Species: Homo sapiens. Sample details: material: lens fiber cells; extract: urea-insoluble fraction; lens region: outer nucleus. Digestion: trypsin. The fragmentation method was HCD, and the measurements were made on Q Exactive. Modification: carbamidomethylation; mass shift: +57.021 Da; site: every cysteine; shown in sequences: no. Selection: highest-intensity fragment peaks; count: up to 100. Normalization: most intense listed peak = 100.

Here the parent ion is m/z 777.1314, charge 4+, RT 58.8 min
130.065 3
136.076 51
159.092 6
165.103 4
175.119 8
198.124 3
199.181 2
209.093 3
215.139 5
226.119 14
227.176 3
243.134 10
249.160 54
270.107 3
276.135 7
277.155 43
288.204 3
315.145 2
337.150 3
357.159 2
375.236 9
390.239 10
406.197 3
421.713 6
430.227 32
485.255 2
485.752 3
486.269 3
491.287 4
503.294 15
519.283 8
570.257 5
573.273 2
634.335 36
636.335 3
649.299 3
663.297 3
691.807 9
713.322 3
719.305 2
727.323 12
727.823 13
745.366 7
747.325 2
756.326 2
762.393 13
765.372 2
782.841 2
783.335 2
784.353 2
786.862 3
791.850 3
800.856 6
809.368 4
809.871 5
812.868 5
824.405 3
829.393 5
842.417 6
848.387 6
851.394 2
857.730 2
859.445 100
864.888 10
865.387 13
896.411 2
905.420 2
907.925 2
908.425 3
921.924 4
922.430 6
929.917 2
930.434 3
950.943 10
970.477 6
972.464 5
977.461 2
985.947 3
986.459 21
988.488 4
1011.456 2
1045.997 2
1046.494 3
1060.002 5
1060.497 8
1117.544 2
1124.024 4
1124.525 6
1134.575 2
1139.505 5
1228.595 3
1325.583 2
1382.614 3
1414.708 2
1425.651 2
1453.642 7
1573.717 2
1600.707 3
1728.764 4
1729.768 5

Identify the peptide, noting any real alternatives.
{"YLLEPGDFRHWNEWGAFQPQMQSLR": "high"}

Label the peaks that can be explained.
* 136.08 = Y immonium
* 159.09 = W immonium
* 175.12 = y1
* 198.12 = internal QP-CO
* 199.18 = internal LL-CO
* 215.14 = internal LE-CO
* 226.12 = internal QP
* 227.18 = internal LL
* 243.13 = internal LE
* 249.16 = a2
* 270.11 = internal PGD
* 276.14 = internal FQ
* 277.16 = b2
* 288.20 = y2
* 315.15 = internal WGA
* 357.16 = internal PQM
* 375.24 = y3
* 390.24 = b3
* 421.71 = y7-NH3²⁺
* 430.23 = y7²⁺
* 485.26 = y8-H2O²⁺
* 486.27 = y4-NH3
* 491.29 = a4
* 503.29 = y4
* 519.28 = b4
* 634.34 = y5
* 745.37 = y6-NH3
* 762.39 = y6
* 829.39 = b13²⁺
* 842.42 = y7-NH3
* 859.45 = y7
* 922.43 = b14²⁺
* 930.43 = y15-H2O²⁺
* 950.94 = b15²⁺
* 970.48 = y8-NH3
* 977.46 = b16-H2O²⁺
* 986.46 = b16²⁺
* 1060.00 = b17²⁺
* 1060.50 = b17²⁺ iso1
* 1117.54 = y9-NH3
* 1124.02 = b18²⁺
* 1124.53 = b18²⁺ iso1
* 1134.58 = y9

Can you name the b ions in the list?
b2, b3, b4, b13, b14, b15, b16, b17 and b18.

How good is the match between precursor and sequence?
The theoretical value, m/z 777.1252, yields a relative error of +8.0 ppm.